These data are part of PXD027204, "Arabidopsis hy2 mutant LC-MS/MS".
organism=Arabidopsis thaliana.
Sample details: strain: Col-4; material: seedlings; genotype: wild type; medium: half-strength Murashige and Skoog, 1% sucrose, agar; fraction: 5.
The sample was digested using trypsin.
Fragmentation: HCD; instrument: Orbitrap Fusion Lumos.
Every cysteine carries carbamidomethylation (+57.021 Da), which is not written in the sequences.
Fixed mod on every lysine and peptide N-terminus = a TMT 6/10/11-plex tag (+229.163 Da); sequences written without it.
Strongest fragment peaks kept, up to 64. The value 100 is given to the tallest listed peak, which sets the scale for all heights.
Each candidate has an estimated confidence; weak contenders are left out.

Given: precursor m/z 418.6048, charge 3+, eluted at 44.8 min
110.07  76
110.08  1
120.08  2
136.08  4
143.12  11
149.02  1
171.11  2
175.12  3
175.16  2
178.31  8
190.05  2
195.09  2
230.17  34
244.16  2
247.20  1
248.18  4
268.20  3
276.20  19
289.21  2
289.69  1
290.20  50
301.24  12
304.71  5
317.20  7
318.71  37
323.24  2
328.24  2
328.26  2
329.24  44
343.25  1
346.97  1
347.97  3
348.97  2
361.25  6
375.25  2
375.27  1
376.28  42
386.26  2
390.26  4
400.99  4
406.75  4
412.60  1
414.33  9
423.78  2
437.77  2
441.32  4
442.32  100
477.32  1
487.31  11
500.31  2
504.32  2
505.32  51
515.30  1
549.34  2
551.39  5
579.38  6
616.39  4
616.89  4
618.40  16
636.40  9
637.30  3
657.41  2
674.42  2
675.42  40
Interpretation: VLHGLEK (confidence 99%)
Monoisotopic mass: 1252.7909 Da | Intensity explained: 82% | Bond coverage: 6 of 6 | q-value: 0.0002 | Precursor neutral mass: 1252.793 Da
Annotation: y1 at 376.28 | y2 at 505.32 | y3 at 618.40 | y4 at 675.42 | y5++ at 406.75 | b1 at 329.24 | b2 at 442.32 | b3 at 579.38 | b3++ at 290.20 | b4 at 636.40 | b4++ at 318.71 | b5++ at 375.25 | y2-H2O at 487.31 | y2-H2O++ at 244.16 | y4-H2O at 657.41 | a1 at 301.24 | a2 at 414.33 | a3 at 551.39 | parent-H2O+++ at 412.60 | internal GL-CO at 143.12 | internal GL at 171.11 | internal HG at 195.09 | immonium H at 110.07 | whole tag at 230.17